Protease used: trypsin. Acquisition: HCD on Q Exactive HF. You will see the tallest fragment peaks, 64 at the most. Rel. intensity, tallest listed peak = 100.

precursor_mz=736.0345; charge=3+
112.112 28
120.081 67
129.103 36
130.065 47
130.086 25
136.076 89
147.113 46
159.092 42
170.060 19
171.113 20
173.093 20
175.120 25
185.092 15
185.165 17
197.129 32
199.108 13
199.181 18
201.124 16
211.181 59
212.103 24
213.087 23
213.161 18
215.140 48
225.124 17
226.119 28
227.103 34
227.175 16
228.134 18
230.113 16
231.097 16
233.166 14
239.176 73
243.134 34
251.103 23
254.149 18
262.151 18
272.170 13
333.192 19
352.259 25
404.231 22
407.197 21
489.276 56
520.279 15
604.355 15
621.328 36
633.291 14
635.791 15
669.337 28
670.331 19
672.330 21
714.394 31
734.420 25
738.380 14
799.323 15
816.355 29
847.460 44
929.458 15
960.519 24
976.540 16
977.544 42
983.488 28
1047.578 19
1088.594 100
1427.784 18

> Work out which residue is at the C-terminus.
Lysine [K].

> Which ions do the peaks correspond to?
ion	m/z
y1-H2O	129.10
y1-NH3	130.09
immonium Y	136.08
y1	147.11
b2-H2O	212.10
b2-NH3	213.09
b2	230.11
y3	407.20
y4	520.28
y5	621.33
y6	734.42
b7-NH3	799.32
b7	816.36
y8	976.54
y9	1047.58

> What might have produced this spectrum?
- QTNPPDYLTEAELITLMEK | 0.99

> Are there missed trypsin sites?
Missed sites: 0.